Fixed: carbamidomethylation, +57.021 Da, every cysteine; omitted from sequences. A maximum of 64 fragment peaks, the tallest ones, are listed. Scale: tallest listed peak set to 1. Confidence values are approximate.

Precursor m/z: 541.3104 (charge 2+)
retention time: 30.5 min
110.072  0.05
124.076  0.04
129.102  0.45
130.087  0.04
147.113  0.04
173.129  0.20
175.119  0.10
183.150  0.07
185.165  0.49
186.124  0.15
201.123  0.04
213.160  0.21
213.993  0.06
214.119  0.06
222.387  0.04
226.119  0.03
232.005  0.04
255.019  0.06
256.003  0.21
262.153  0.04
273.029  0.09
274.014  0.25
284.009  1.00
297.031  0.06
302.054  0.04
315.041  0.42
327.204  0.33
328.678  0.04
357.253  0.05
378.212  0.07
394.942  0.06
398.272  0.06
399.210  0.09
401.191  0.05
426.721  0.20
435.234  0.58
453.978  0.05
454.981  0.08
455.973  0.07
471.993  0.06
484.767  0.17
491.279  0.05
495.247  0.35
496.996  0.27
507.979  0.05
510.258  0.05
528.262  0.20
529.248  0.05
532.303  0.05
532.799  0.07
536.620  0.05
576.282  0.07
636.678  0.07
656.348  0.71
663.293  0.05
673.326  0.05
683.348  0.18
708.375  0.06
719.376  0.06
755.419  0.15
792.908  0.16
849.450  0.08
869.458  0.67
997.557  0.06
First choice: LVNVKEHSR
Confidence: very strong, 99%
Calculated mass: 1080.6040 Da | Share of listed intensity explained: 43% | Bonds covered: 7 of 8 | Protein: Eukaryotic translation initiation factor 3 subunit I (EIF3I, Q13347) | Taxon: Homo sapiens
Peak identities: 175.119 is y1, 262.153 is y2, 399.210 is y3, 656.348 is y5, 328.678 is y5²⁺, 755.419 is y6, 378.212 is y6²⁺, 869.458 is y7, 435.234 is y7²⁺, 484.767 is y8²⁺, 213.160 is b2, 327.204 is b3, 426.721 is y7-NH3²⁺, 185.165 is a2, 532.303 is p-H2O²⁺, 532.799 is p-NH3²⁺, 186.124 is int VN-CO, 214.119 is int VN, 110.072 is immonium H

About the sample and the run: The sample was sourced from Homo sapiens. MS2 fragmentation method: HCD.